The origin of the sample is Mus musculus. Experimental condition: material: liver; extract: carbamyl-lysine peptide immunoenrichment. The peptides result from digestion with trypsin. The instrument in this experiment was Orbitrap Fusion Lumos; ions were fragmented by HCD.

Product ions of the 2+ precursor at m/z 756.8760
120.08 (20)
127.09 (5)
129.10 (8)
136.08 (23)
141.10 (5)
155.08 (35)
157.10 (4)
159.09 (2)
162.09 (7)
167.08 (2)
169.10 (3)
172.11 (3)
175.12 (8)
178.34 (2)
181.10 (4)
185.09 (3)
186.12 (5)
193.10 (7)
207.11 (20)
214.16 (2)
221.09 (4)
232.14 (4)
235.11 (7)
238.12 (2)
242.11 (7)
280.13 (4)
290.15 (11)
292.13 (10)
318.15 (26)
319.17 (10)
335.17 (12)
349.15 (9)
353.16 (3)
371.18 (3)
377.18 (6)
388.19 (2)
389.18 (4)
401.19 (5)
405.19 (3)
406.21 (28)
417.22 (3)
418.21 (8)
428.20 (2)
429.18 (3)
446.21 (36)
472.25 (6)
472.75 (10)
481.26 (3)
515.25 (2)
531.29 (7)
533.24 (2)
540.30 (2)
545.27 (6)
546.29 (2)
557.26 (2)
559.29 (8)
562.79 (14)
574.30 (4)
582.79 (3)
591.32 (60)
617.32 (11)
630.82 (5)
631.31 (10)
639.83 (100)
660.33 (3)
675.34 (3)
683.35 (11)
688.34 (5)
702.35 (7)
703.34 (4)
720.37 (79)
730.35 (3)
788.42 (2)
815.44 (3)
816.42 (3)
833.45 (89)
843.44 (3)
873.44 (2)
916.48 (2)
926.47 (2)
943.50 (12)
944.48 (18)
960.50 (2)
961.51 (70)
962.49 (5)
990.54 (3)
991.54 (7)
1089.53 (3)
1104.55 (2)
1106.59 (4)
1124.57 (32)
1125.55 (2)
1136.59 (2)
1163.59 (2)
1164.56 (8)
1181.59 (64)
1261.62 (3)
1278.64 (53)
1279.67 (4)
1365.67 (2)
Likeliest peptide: FSPGYQIEK(cam)SSGR, probability 0.90
Modifications: carbamidomethylation on K9
Theoretical neutral mass: 1511.7369 Da
Mass error: +0.4 ppm
Explained intensity: 84%
Cleavages seen: 12 of 12
Precursor neutral mass: 1511.737 Da
Order taken from the database: none
Fragment matches: F immonium at 120.08 | PG-CO internal at 127.09 | Y immonium at 136.08 | PG internal at 155.08 | SP-CO internal at 157.10 | SP-H2O internal at 167.08 | y1 at 175.12 | SP internal at 185.09 | GY-CO internal at 193.10 | a2 at 207.11 | GY internal at 221.09 | y2 at 232.14 | b2 at 235.11 | SPG internal at 242.11 | YQ internal at 292.13 | PGY internal at 318.15 | y3 at 319.17 | GYQ internal at 349.15 | y4-H2O at 388.19 | b4 at 389.18 | y4 at 406.21 | y7++ at 417.22 | PGYQ internal at 446.21 | y8-H2O++ at 472.25 | y8-NH3++ at 472.75 | y8++ at 481.26 | b9-H2O++ at 545.27 | PGYQI internal at 559.29 | y9++ at 562.79 | y5-NH3 at 574.30 | y10-NH3++ at 582.79 | y5 at 591.32 | y11-H2O++ at 630.82 | y11-NH3++ at 631.31 | y11++ at 639.83 | y12++ at 683.35 | PGYQIE internal at 688.34 | y6-H2O at 702.35 | y6-NH3 at 703.34 | y6 at 720.37 | y7-H2O at 815.44 | y7-NH3 at 816.42 | y7 at 833.45 | y8-H2O at 943.50 | y8-NH3 at 944.48 | y8 at 961.51 | b9-H2O at 1089.53 | y9 at 1124.57 | y10-H2O at 1163.59 | y10-NH3 at 1164.56 | y10 at 1181.59 | y11-NH3 at 1261.62 | y11 at 1278.64 | y12 at 1365.67